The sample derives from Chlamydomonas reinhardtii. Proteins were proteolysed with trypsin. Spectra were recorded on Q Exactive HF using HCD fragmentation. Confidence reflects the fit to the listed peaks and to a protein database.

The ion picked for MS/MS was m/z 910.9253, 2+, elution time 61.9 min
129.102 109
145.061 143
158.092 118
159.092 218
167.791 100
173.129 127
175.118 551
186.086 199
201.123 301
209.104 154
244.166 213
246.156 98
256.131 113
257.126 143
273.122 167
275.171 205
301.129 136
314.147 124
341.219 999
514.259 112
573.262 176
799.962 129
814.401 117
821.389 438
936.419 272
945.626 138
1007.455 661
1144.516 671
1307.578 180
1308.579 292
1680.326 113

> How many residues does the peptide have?
16 amino acid residues.

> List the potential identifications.
LSGQQYHADNTSSWAR
Conf.: confident

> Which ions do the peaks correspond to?
145.061 SG internal, 158.092 y1-NH3, 159.092 immonium W, 173.129 a2, 175.118 y1, 186.086 GQ internal, 201.123 b2, 209.104 HA internal, 246.156 y2, 257.126 QQ internal, 273.122 SGQ internal, 301.129 YH internal, 314.147 GQQ internal, 514.259 b5, 821.389 y7, 936.419 y8, 1007.455 y9, 1144.516 y10, 1307.578 y11

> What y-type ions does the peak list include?
y1, y2, y7, y8, y9, y10 and y11.

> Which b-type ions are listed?
b2 and b5.

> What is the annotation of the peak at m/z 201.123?
m/z 201.123 corresponds to b2, i.e. the first 2 residues (LS), charge 1+.

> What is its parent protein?
Inner arm dynein light chain (TCTEX2B, Q6IET4), residues 34 to 49.